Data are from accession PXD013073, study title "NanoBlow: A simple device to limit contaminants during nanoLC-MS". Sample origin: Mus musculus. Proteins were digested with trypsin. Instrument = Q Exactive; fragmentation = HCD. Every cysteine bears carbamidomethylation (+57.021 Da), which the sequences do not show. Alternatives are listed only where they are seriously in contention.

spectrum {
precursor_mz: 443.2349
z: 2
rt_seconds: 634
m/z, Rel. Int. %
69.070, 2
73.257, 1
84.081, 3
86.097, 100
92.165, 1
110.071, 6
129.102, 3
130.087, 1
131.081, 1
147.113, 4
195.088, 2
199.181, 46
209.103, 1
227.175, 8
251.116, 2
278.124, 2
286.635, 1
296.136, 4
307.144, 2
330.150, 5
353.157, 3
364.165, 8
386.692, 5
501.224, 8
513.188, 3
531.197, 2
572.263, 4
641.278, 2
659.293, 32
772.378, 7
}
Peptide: IISAHGCK 0.99
Molecular formula: C37H64N12O11S | Monoisotopic mass: 884.4538 Da | Mass error: +1.6 ppm | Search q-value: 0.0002 | Measured neutral mass: 884.455 Da | Stretches of unproven order: none
Fragment annotation: y1 = 147.113 | y2 = 307.144 | y3 = 364.165 | y4 = 501.224 | y4²⁺ = 251.116 | y5 = 572.263 | y5²⁺ = 286.635 | y6 = 659.293 | y6²⁺ = 330.150 | y7 = 772.378 | y7²⁺ = 386.692 | b2 = 227.175 | y1-H2O = 129.102 | y1-NH3 = 130.087 | y5-NH3²⁺ = 278.124 | y6-H2O = 641.278 | a2 = 199.181 | internal HG = 195.088 | internal AH = 209.103 | internal SAH = 296.136 | internal SAHG = 353.157 | immonium K-NH3 = 84.081 | immonium L/I = 86.097 | immonium H = 110.071